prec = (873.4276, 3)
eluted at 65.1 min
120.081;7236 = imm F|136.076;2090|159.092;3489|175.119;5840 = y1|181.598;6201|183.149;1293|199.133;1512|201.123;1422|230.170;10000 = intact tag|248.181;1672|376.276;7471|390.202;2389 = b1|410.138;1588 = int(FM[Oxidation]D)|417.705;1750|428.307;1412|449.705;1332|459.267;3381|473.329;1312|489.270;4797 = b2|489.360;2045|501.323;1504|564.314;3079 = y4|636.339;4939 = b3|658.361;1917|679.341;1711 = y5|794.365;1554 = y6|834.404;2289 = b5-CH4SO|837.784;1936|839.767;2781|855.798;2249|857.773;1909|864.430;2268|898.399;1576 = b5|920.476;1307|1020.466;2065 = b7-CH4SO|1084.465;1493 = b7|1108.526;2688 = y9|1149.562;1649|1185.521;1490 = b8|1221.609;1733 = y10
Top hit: [TMT6plex]-C[Carbamidomethyl]VFM[Oxidation]DADTLVLSNIDDLFER
Confidence: 99%
Chemical formula: C111[13C]4H181N26[15N]O38S2
Theoretical neutral mass: 2617.2607 Da
Explained intensity: 51%
Bonds covered: 12 of 19

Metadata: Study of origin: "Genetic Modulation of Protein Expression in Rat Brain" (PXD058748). Material from Rattus norvegicus was analysed. Sample details: material: whole brain. Proteolytic enzyme: trypsin. Instrument: Orbitrap Fusion, HCD.